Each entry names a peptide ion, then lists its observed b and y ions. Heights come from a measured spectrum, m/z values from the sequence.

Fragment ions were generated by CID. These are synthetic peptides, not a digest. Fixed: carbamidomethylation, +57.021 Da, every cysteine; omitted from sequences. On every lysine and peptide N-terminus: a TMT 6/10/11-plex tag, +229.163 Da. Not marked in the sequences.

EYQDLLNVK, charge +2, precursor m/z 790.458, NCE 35
359.2128=19% "b1"
376.2757=28% "y1"
475.3441=16% "y2"
522.2761=12% "b2"
529.8240=40% "y7^2"
589.3871=32% "y3"
650.3347=18% "b3"
702.4711=26% "y4"
765.3616=100% "b4"
815.5552=72% "y5"
878.4457=29% "b5"
930.5822=21% "y6"
991.5298=28% "b6"
1058.6407=13% "y7"
1105.5728=26% "b7"
1204.6411=25% "b8"
1221.7041=24% "y8"

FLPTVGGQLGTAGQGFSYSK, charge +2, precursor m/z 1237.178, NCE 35
376.2757=9% "y1"
377.2386=33% "b1"
463.3078=20% "y2"
490.3227=63% "b2"
587.3754=4% "b3"
626.3711=16% "y3"
688.4232=24% "b4"
713.4031=31% "y4"
722.8853=2% "y12^2"
787.4915=33% "b5"
815.4254=2% "y14^2"
843.9361=4% "y15^2"
844.5130=20% "b6"
860.4716=14% "y5"
893.4703=7% "y16^2"
901.5345=12% "b7"
917.4930=39% "y6"
992.5205=36% "y18^2"
1029.5930=37% "b8"
1045.5516=15% "y7"
1049.0625=18% "y19^2"
1102.5730=59% "y8"
1142.6771=39% "b9"
1173.6101=58% "y9"
1199.6986=21% "b10"
1274.6578=14% "y10"
1300.7462=15% "b11"
1331.6793=72% "y11"
1371.7833=24% "b12"
1428.8048=12% "b13"
1444.7633=29% "y12"
1556.8634=20% "b14"
1572.8219=8% "y13"
1613.8849=6% "b15"
1629.8434=23% "y14"
1686.8649=80% "y15"
1760.9532=22% "b16"
1785.9332=12% "y16"
1847.9854=4% "b17"
1886.9810=4% "y17"
1984.0337=100% "y18"

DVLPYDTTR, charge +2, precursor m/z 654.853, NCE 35
276.1666=3% "y2"
345.1971=46% "b1"
376.6823=8% "y6^2"
377.2143=89% "y3"
444.2656=48% "b2"
492.2412=4% "y4"
557.3496=95% "b3"
752.3574=53% "y6"
817.4657=14% "b5"
865.4414=24% "y7"
932.4927=100% "b6"
964.5098=31% "y8"
1033.5403=6% "b7"
1134.5880=7% "b8"

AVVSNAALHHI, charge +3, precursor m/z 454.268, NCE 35
132.1019=1% "y1"
203.6135=2% "y3^2"
260.1555=11% "y4^2"
269.1608=28% "y2"
295.6741=18% "y5^2"
301.2073=3% "b1"
331.1927=15% "y6^2"
388.2141=26% "y7^2"
400.2757=48% "b2"
406.2197=50% "y3"
431.7301=22% "y8^2"
499.3441=78% "b3"
519.3038=90% "y4"
546.8218=20% "b9^2"
586.3762=30% "b4"
590.3409=100% "y5"
615.3513=73% "b10^2"
661.3780=29% "y6"
700.4191=67% "b5"
771.4562=17% "b6"
775.4210=8% "y7"
842.4933=12% "b7"
862.4530=3% "y8"
955.5774=3% "b8"